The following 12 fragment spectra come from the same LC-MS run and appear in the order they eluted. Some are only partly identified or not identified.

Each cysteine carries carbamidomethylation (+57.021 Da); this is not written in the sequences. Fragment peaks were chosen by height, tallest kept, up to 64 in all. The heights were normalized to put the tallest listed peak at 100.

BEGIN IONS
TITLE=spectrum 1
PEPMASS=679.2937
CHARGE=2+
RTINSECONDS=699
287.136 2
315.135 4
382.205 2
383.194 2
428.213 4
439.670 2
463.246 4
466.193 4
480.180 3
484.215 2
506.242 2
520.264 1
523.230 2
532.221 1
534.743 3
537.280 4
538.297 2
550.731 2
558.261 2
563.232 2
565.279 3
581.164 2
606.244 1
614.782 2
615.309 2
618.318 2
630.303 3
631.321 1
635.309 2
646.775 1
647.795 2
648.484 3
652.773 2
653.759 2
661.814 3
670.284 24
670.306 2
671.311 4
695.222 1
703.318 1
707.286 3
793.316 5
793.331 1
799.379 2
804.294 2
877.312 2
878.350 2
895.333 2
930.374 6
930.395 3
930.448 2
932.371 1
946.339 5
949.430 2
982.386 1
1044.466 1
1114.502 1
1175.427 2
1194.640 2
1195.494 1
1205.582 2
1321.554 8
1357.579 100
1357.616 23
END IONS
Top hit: ENALHSY(ph)STQK
Confidence in the match: highly likely, 90%
Alternative assignments: ENALHS(ph)YSTQK [less likely, 5%]
What each peak is, assuming the first: {"y(4)+": 463.25, "y(6)+": 793.32, "y(7)+": 930.37, "y(9)+": 1114.50, "y(10)++": 614.78, "b(3)+": 315.14, "b(4)+": 428.21, "b(5)+": 565.28, "b(7)+": 895.33, "b(8)+": 982.39, "b(10)++": 606.24, "b(7)-H2O+": 877.31, "a(3)+": 287.14, "a(5)+": 537.28, "precursor-H3PO4++": 630.30, "precursor-H2O++": 670.28, "precursor+": 1357.58}

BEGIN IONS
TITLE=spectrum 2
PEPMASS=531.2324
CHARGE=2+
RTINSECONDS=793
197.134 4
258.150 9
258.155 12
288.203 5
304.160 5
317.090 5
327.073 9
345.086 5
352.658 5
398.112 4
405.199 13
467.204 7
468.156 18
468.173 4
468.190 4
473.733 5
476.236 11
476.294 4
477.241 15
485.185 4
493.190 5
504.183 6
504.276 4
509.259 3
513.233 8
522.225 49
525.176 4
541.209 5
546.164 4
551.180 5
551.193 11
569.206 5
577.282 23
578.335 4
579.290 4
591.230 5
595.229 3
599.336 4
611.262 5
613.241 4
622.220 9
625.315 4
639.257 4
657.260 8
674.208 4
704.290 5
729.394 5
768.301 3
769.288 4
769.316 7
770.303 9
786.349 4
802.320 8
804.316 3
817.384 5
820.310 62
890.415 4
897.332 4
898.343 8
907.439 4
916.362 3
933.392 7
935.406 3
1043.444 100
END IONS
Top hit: QIY(ph)TAEEK
Confidence in the match: almost certain, 99%
Alternative assignments: none
What each peak is: {"y(3)+": 405.20, "y(4)+": 476.24, "y(5)+": 577.28, "y(6)+": 820.31, "y(7)+": 933.39, "y(7)++": 467.20, "b(3)+": 485.19, "b(5)+": 657.26, "y(7)-NH3+": 916.36, "b(3)-NH3+": 468.16, "b(4)-NH3+": 569.21, "b(5)-H2O+": 639.26, "b(6)-H2O+": 768.30, "b(6)-NH3+": 769.29, "b(7)-H2O+": 897.33, "precursor-H2O++": 522.23}

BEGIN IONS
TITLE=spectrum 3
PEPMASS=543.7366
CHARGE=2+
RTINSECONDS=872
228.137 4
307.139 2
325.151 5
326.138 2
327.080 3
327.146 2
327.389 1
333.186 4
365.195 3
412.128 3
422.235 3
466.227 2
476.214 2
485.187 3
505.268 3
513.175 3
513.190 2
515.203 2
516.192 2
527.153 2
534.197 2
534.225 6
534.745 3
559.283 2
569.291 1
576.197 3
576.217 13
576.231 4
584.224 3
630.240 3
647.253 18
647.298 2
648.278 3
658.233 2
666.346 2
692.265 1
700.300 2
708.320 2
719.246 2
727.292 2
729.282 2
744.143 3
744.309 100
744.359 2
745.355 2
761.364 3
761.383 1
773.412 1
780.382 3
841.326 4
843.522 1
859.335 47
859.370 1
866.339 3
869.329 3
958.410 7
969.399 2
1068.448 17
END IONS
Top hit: QVDPAY(ph)TGR
Confidence in the match: almost certain, 99%
Alternative assignments: none
What each peak is: {"y(3)+": 333.19, "y(4)+": 576.22, "y(5)+": 647.25, "y(6)+": 744.31, "y(7)+": 859.34, "y(8)+": 958.41, "b(2)+": 228.14, "y(5)-NH3+": 630.24, "y(6)-NH3+": 727.29, "y(7)-H2O+": 841.33, "b(3)-H2O+": 325.15, "b(3)-NH3+": 326.14, "internal-PAY(ph)": 412.13, "internal-PAY(ph)T": 513.18, "internal-DPAY(ph)": 527.15}

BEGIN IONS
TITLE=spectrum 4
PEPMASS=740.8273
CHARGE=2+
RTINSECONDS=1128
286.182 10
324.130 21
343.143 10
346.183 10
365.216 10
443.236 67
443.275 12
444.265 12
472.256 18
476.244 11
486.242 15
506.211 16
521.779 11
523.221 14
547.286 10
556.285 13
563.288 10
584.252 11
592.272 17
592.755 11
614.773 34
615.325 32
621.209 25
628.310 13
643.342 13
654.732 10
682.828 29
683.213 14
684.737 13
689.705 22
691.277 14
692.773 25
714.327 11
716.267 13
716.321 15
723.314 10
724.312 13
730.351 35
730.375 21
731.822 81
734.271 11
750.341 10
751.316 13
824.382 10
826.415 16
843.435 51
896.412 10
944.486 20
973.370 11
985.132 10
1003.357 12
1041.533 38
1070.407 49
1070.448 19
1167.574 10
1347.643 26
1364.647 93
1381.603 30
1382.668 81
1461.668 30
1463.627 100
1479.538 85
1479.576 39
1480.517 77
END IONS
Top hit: QSGS(ph)PTLDTAPNGR
Confidence in the match: highly likely, 85%
Alternative assignments: QS(ph)GSPTLDTAPNGR [less likely, 10%]
What each peak is, assuming the first: {"y(3)+": 346.18, "y(4)+": 443.24, "y(6)+": 615.33, "y(7)+": 730.35, "y(8)+": 843.44, "y(9)+": 944.49, "y(10)+": 1041.53, "b(7)+": 751.32, "y(8)-NH3+": 826.42, "y(12)-H3PO4+": 1167.57, "b(7)-NH3+": 734.27, "a(7)+": 723.31, "precursor-H2O++": 731.82}

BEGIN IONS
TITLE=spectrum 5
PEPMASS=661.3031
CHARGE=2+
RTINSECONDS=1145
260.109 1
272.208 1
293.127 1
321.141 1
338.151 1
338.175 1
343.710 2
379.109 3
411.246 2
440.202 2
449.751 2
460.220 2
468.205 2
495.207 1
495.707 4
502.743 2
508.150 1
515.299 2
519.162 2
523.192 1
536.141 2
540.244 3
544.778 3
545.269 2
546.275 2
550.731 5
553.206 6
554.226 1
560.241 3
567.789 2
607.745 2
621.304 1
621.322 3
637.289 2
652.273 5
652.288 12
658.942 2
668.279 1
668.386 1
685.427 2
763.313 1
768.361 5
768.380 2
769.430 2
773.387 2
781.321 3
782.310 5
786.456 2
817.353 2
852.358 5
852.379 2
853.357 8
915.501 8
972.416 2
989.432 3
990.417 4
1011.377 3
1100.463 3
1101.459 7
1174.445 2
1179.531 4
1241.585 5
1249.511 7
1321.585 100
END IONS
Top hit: YY(ph)ETGSIRPR
Confidence in the match: about even, 40%
Alternative assignments: Y(ph)YETGSIRPR [less likely, 15%]
What each peak is, assuming the first: {"y(7)+": 786.46, "y(8)+": 915.50, "b(3)+": 536.14, "y(3)-NH3+": 411.25, "y(6)-NH3+": 668.39, "y(7)-NH3+": 769.43, "a(2)+": 379.11, "a(3)+": 508.15, "precursor-H2O++": 652.29}

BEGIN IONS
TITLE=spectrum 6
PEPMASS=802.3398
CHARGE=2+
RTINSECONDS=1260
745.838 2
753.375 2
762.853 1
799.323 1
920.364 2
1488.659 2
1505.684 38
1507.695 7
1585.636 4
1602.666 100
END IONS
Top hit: NREEFEDQS(ph)LEK
Confidence in the match: about even, 60%
Alternative assignments: none
What each peak is: {"y(6)+": 799.32, "b(7)+": 920.36}

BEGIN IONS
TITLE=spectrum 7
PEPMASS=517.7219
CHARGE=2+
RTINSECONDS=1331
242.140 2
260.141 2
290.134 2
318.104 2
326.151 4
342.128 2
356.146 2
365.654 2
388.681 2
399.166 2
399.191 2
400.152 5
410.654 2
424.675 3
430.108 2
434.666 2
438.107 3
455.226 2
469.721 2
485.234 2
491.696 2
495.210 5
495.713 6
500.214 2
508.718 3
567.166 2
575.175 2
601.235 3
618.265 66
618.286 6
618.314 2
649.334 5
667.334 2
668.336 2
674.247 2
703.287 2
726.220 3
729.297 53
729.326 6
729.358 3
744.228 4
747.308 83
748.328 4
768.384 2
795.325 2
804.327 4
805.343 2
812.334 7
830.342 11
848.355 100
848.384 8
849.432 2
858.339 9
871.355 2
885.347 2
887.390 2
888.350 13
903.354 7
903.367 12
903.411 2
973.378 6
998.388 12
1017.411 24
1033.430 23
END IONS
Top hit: WTETY(ph)VR
Confidence in the match: almost certain, 98%
Alternative assignments: none
What each peak is: {"y(4)+": 618.27, "y(5)+": 747.31, "y(6)+": 848.36, "y(6)++": 424.68, "y(4)-NH3+": 601.24, "y(5)-H2O+": 729.30, "y(6)-H2O+": 830.34, "b(3)-H2O+": 399.17, "b(4)-H2O+": 500.21, "a(2)+": 260.14, "precursor-H2O++": 508.72, "internal-TETY(ph)": 575.18}

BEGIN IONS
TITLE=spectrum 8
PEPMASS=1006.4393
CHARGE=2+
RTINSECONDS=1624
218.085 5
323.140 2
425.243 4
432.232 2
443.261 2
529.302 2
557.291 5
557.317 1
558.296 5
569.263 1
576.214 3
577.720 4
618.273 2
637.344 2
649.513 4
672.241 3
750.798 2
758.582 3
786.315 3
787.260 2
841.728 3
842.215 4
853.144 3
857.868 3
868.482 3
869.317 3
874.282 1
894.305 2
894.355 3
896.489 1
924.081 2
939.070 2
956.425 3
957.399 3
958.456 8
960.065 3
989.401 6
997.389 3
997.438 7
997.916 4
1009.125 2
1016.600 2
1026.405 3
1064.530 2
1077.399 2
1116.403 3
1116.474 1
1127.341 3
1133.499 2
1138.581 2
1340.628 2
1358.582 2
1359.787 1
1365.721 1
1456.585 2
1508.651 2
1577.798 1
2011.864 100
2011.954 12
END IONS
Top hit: LLDTNPEINQSDSQDS(ph)R
Confidence in the match: about even, 60%
Alternative assignments: LLDTNPEINQSDS(ph)QDSR [less likely, 30%]
What each peak is, assuming the first: {"y(5)+": 672.24, "y(6)+": 787.26, "y(7)+": 874.28, "y(9)+": 1116.40, "b(5)+": 557.29, "b(8)+": 896.49, "b(10)+": 1138.58, "b(12)+": 1340.63, "b(4)-H2O+": 425.24, "a(5)+": 529.30, "a(8)+": 868.48, "precursor-H2O++": 997.44, "precursor-NH3++": 997.92, "precursor+": 2011.86}

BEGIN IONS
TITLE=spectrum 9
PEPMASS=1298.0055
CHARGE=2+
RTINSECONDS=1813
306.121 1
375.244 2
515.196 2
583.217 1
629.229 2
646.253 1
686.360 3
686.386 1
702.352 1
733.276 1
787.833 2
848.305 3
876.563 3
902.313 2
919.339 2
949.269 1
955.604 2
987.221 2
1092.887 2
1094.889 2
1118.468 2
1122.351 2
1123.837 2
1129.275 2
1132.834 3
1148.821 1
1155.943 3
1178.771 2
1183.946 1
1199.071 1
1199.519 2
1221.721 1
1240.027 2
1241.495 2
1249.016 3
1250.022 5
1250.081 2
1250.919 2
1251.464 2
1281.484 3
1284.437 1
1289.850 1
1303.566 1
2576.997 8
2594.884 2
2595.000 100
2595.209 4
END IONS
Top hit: QCLEDSDAGASNEYDSS(ph)PAAWNK
Confidence in the match: less likely, 30%
Alternative assignments: QCLEDSDAGASNEY(ph)DSSPAAWNK [less likely, 20%]; QCLEDSDAGASNEYDS(ph)SPAAWNK [less likely, 10%]
What each peak is, assuming the first: {"y(6)+": 686.36, "b(5)+": 646.25, "b(6)+": 733.28, "b(7)+": 848.31, "b(8)+": 919.34, "b(5)-NH3+": 629.23, "b(8)-NH3+": 902.31, "precursor-H3PO4++": 1249.02, "precursor+": 2595.00}

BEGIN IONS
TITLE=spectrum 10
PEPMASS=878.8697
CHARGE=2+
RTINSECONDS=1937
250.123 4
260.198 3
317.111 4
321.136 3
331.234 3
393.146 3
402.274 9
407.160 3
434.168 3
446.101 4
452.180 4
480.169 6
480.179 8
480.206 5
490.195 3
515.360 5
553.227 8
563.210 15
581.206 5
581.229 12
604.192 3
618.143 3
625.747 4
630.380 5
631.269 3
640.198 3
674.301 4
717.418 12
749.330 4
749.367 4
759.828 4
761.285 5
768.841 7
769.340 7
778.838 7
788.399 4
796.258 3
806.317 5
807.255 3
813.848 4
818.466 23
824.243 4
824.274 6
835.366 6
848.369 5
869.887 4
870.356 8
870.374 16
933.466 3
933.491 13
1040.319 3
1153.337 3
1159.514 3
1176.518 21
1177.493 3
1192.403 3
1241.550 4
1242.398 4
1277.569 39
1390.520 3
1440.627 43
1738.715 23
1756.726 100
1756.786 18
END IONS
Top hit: SDGGYTY(ph)DTSDLAAIK
Confidence in the match: almost certain, 99%
Alternative assignments: none
What each peak is: {"y(2)+": 260.20, "y(3)+": 331.23, "y(4)+": 402.27, "y(5)+": 515.36, "y(6)+": 630.38, "y(7)+": 717.42, "y(8)+": 818.47, "y(9)+": 933.49, "y(10)+": 1176.52, "y(11)+": 1277.57, "y(12)+": 1440.63, "y(13)++": 749.33, "y(15)++": 835.37, "b(4)+": 317.11, "b(5)+": 480.17, "b(6)+": 581.23, "b(7)+": 824.24, "b(9)+": 1040.32, "b(11)+": 1242.40, "y(10)-NH3+": 1159.51, "y(14)-H2O++": 768.84, "y(14)-NH3++": 769.34, "b(6)-H2O+": 563.21, "a(5)+": 452.18, "a(6)+": 553.23, "a(7)+": 796.26, "precursor-NH3++": 870.36, "precursor+": 1756.73}

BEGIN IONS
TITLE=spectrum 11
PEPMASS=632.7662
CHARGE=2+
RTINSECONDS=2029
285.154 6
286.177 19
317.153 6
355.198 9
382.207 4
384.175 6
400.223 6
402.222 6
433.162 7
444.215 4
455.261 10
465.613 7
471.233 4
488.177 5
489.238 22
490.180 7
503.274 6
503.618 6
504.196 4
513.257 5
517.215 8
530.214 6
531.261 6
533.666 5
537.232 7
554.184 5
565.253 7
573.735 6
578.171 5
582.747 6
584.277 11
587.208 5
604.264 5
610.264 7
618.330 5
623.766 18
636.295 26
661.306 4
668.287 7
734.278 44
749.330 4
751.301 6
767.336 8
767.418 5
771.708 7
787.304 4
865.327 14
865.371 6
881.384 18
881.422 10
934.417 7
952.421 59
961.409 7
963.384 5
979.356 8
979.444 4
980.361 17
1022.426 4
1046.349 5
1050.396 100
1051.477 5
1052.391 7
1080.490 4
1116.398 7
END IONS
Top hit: TIANMFGSS(ph)EK
Confidence in the match: about even, 55%
Alternative assignments: TIANMFGS(ph)SEK [about even, 45%]
What each peak is, assuming the first: {"y(5)+": 587.21, "y(6)+": 734.28, "y(7)+": 865.33, "y(7)++": 433.16, "y(8)+": 979.36, "y(8)++": 490.18, "y(9)+": 1050.40, "b(3)+": 286.18, "b(4)+": 400.22, "b(5)+": 531.26, "y(5)-H3PO4+": 489.24, "y(6)-H3PO4+": 636.30, "y(7)-H3PO4+": 767.34, "y(7)-H3PO4++": 384.18, "y(8)-H3PO4+": 881.38, "y(9)-H3PO4+": 952.42, "y(10)-NH3++": 573.74, "b(4)-H2O+": 382.21, "b(5)-H2O+": 513.26, "b(6)-NH3+": 661.31, "precursor-H2O++": 623.77}

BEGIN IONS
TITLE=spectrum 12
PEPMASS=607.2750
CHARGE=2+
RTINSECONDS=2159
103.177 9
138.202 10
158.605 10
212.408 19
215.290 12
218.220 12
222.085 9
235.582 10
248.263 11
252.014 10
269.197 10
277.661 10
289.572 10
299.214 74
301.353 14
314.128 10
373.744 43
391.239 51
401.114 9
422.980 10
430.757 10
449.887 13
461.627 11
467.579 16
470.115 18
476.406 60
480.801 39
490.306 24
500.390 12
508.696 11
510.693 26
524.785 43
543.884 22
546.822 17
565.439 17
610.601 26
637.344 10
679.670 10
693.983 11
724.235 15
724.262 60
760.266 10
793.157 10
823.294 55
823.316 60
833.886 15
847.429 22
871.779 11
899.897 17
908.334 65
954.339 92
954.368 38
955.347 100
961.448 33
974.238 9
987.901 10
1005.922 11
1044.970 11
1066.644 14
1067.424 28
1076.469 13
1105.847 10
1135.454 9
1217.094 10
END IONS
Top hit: HDDY(ph)LVMLK
Confidence in the match: almost certain, 99%
Alternative assignments: none
What each peak is: {"y(3)+": 391.24, "y(4)+": 490.31, "y(7)+": 961.45, "y(8)+": 1076.47, "b(5)+": 724.24, "b(6)+": 823.29, "b(7)+": 954.34, "b(8)+": 1067.42, "b(7)+ M+1": 955.35}

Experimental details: The sample originates from Homo sapiens. Conditions of this sample: strain: HEK293T; material: cell lysate; extract: TiO2 phosphopeptide enrichment. The peptides result from digestion with trypsin.